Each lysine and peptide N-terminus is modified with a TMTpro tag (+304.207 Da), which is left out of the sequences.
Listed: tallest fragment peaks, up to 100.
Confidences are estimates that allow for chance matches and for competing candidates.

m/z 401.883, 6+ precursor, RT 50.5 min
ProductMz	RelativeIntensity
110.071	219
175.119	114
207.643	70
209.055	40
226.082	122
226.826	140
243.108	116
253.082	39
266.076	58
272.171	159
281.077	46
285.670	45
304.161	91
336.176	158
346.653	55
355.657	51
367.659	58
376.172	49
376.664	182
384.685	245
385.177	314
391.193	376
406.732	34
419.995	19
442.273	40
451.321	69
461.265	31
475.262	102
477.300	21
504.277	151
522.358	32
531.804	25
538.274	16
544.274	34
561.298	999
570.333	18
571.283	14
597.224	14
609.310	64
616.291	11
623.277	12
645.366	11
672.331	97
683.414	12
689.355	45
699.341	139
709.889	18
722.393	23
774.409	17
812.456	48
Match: HQLEHILNEEHIAHEPR (very high)
Modifications: only the fixed ones
Chemical formula: C99[13C]7H165N31[15N]2O31
Monoisotopic mass: 2405.2525 Da
Explained intensity: 20%
Bonds covered: 15 of 16
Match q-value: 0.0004
Observed mass: 2405.254 Da
Residues the ladder does not order: H14-E15
Ions assigned: 175.119 (y1); 272.171 (y2); 538.274 (y4); 609.310 (y5); 722.393 (y6); 616.291 (y10++); 442.273 (b1); 570.333 (b2); 285.670 (b2++); 683.414 (b3); 812.456 (b4); 406.732 (b4++); 475.262 (b5++); 531.804 (b6++); 645.366 (b8++); 709.889 (b9++); 774.409 (b10++); 110.071 (H immonium)

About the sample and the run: The protease here was trypsin. Spectra from Orbitrap Fusion Lumos.